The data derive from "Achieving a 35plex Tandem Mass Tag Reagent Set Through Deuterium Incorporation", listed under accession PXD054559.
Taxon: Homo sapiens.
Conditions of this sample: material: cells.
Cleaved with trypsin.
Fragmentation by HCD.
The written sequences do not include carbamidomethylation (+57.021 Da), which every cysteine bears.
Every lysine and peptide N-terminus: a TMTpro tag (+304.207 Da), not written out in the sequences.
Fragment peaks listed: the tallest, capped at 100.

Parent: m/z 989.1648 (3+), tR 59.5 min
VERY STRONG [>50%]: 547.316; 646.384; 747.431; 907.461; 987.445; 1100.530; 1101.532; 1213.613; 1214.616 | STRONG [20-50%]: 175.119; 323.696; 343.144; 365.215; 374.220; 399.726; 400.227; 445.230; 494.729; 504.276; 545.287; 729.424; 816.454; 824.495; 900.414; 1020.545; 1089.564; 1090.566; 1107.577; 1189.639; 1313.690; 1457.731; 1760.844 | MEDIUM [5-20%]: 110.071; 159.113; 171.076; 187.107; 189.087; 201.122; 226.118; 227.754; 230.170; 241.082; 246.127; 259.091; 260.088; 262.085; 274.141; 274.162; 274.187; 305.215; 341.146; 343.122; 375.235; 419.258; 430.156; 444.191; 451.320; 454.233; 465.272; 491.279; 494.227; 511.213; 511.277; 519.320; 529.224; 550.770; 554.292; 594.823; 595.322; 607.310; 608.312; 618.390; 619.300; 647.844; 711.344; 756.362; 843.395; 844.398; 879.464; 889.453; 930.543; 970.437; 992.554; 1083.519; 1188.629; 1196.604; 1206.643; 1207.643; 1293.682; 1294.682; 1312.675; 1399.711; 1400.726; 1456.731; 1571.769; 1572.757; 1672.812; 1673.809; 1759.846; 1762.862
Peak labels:
175.119: y1
274.187: y2
375.235: y3
504.276: y4
619.300: y5
756.362: y6
843.395: y7
900.414: y8
987.445: y9
494.227: y9^2
1100.530: y10
550.770: y10^2
1213.613: y11
607.310: y11^2
1312.675: y12
1399.711: y13
1456.731: y14
1571.769: y15
1672.812: y16
1759.846: y17
419.258: b1
547.316: b2
646.384: b3
747.431: b4
907.461: b5
1020.545: b6
1107.577: b7
1206.643: b8
1293.682: b9
1294.682: y12-18
647.844: y12-18^2
729.424: b4-18
889.453: b5-18
1089.564: b7-18
1188.629: b8-18
519.320: a2
618.390: a3
879.464: a5
992.554: a6
159.113: SV-28 internal
171.076: ST-18 internal
187.107: SV internal
189.087: ST internal
201.122: VT internal
260.088: DGS internal
262.085: TC internal
274.141: SVS internal
110.071: imm. H
305.215: whole tag
844.398: y7 M+1
1090.566: b7-18 M+1
1189.639: b8-18 M+1
1207.643: b8 M+1
1214.616: y11 M+1
1400.726: y13 M+1
1673.809: y16 M+1
Suggested sequence: NQVTCLSVSTDGSVLLSGSHDETVR
Chance of being right: 0.99
Competing matches: none found
Mass error: -1.9 ppm
Bonds covered: 24 of 24
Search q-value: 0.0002
Taxon: Homo sapiens
Stretches of unproven order: none